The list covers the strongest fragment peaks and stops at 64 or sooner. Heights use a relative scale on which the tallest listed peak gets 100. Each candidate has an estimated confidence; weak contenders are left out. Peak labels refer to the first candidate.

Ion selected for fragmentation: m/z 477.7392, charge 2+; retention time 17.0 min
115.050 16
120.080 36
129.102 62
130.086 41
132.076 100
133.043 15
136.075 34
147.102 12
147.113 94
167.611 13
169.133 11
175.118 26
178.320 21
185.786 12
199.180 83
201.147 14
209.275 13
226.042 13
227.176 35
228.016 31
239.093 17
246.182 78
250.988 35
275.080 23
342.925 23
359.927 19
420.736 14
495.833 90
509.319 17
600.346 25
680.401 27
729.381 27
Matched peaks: 147.113 [y1+ +K] | 246.182 [y2+ +V] | 680.401 [y6+] | 275.080 [b2+ +NC[+57.0215]] | 129.102 [y1-H2O+] | 130.086 [y1-NH3+] | 120.080 [imm. F] | 133.043 [imm. C(cam)]
Proposed sequence: NC[+57.0215]SSFIVK, 90%
PTMs: carbamidomethylation on C2 | Molecular formula: C41H67N11O13S | Explained intensity: 35% | Cleavages seen: 3 of 7 | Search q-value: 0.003 | Measured neutral mass: 953.464 Da | Order taken from the database: N1-C2, S3-I6

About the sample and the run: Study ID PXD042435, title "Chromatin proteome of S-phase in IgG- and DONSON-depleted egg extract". In terms of species, the sample is from Xenopus laevis. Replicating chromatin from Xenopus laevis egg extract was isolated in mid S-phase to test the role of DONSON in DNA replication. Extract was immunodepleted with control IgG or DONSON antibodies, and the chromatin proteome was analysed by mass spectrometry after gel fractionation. Sample conditions: material: egg extract replicating chromatin; fraction: band 10. Enzymatic digestion was performed using trypsin. For these measurements the instrument was Orbitrap Fusion Lumos.